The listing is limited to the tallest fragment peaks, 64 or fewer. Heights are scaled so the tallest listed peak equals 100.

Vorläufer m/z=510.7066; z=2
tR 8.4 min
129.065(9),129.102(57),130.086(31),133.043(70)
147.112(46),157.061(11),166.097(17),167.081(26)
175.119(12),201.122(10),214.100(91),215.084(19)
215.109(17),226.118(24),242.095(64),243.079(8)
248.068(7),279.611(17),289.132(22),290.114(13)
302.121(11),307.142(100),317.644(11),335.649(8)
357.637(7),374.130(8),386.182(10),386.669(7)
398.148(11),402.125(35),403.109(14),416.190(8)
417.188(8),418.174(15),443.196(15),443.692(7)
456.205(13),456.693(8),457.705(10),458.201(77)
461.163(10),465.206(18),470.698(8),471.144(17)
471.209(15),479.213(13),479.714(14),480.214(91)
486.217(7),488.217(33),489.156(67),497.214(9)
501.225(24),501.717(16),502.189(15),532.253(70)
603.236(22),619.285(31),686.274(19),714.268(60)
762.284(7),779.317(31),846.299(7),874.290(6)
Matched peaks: none
Suggested sequence: no confident match
Precursor neutral mass: 1019.399 Da

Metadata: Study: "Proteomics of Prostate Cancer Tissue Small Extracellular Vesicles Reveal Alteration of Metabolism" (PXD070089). Biological source: Mus musculus. Recorded for this sample: material: prostate tissue small extracellular vesicles; extract: ultracentrifugation with iodixanol density cushion. The digestion used trypsin. Fragment spectra were generated by HCD and measured on Q Exactive HF.